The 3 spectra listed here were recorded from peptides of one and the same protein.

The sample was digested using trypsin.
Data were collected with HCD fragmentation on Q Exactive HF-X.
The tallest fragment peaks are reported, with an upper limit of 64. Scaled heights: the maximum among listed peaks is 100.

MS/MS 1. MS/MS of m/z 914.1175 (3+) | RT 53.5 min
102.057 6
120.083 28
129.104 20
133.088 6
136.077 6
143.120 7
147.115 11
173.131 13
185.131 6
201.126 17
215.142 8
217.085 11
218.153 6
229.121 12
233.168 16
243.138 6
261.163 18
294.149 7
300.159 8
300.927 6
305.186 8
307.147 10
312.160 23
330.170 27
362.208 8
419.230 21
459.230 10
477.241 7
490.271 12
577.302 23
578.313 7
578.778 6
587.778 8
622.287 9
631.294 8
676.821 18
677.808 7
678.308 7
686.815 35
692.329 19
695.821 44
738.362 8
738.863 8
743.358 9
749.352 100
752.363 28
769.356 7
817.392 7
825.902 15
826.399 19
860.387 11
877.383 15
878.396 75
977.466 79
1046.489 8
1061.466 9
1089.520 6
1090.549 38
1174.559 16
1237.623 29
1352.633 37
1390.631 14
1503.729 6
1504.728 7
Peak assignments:
147.115	y1 +K
218.153	y2 +A
305.186	y3 +S
362.208	y4 +G
419.230	y5 +G
490.271	y6 +A
577.302	y7 +S
692.329	y8 +D
749.352	y9 +G
878.396	y10 +E
977.466	y11 +V
1090.549	y12 +I
1237.623	y13 +F
185.131	b2 +LA
300.159	b3 +D
877.383	b8
1061.466	b10 +PS
1174.559	b11 +I
587.778	b11++
631.294	b12++ +S
1390.631	b13 +E
695.821	b13++
1503.729	b14 +I
752.363	b14++
825.902	b15++ +F
129.104	y1-H2O
201.126	y2-NH3
860.387	y10-H2O
578.778	b11-H2O++
622.287	b12-H2O++
686.815	b13-H2O++
743.358	b14-H2O++
817.392	b15-NH3++
215.142	internal-EI-CO
217.085	internal-SE
229.121	internal-VE
233.168	internal-IF-CO
243.138	internal-EI
261.163	internal-IF
312.160	internal-ISE-H2O
330.170	internal-ISE
477.241	internal-SEIF
102.057	immonium E
120.083	immonium F
826.399	b15++ 13C
1504.728	b14 13C
Plausible peptides:
1. LADC[Carbamidomethyl]SSKDPSISEIFIVEGDSAGGSAK - 99%

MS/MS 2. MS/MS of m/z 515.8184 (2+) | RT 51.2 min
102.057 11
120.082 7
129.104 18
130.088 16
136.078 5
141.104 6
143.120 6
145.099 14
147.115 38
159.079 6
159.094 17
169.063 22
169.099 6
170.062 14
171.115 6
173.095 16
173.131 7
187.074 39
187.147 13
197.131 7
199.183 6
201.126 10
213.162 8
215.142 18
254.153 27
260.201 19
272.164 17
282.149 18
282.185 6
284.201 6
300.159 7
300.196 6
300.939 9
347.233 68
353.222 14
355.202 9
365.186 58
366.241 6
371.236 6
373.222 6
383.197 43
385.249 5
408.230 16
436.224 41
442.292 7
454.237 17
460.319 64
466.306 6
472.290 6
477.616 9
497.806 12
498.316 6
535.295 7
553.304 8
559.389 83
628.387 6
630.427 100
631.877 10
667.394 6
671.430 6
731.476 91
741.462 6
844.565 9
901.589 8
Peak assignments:
147.115	y1 +K
260.201	y2 +I
347.233	y3 +S
460.319	y4 +I
559.389	y5 +V
630.427	y6 +A
731.476	y7 +T
366.241	y7++
844.565	y8 +L
901.589	y9 +G
187.074	b2 +EG
300.159	b3 +L
129.104	y1-H2O
130.088	y1-NH3
442.292	y9-H2O++
169.063	b2-H2O
282.149	b3-H2O
383.197	b4-H2O
454.237	b5-H2O
553.304	b6-H2O
102.057	a1
159.079	a2
272.164	a3
143.120	internal-GL-CO
145.099	internal-TA-CO
171.115	internal-GL
173.095	internal-TA
173.131	internal-IS-CO
187.147	internal-LT-CO
197.131	internal-LT-H2O
201.126	internal-IS
213.162	internal-VI
215.142	internal-LT
282.185	internal-VIS-H2O
284.201	internal-AVI
300.196	internal-VIS
371.236	internal-AVIS
385.249	internal-LTAV
Plausible peptides:
1. EGLTAVISIK - 99%

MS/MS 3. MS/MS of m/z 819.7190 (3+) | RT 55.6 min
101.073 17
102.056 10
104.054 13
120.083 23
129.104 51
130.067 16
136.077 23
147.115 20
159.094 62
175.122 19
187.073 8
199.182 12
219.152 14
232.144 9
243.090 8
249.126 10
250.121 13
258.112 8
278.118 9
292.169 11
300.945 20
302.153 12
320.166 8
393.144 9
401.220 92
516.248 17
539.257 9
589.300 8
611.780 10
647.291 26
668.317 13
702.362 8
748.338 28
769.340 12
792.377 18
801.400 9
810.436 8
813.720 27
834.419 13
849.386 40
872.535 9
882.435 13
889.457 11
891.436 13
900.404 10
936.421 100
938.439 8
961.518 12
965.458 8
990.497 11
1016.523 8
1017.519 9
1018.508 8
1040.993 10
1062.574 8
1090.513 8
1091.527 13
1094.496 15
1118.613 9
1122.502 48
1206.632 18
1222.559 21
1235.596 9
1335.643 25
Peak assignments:
175.122	y1 +R
401.220	y3 +PE
516.248	y4 +D
647.291	y5 +M
748.338	y6 +T
849.386	y7 +T
936.421	y8 +S
1122.502	y9 +W
1235.596	y10 +L
292.169	b2 +YK
965.458	b9
1094.496	b10 +E
1222.559	b11 +Q
611.780	b11++
1335.643	b12 +L
813.720	p-H2O+++
187.073	internal-GE
258.112	internal-EQ
101.073	immonium Q
102.056	immonium E
104.054	immonium M
136.077	immonium Y
159.094	immonium W
Plausible peptides:
1. YKGLGEMDAEQLWSTTMDPER - 99%

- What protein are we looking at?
  DNA gyrase subunit B (gyrB, A0AAW9K592, Carnobacterium maltaromaticum).

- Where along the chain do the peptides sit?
  EGLTAVISIK (328-337), LADCSSKDPSISEIFIVEGDSAGGSAK (418-444), YKGLGEMDAEQLWSTTMDPER (580-600).

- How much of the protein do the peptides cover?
  9% (58 of 645 residues).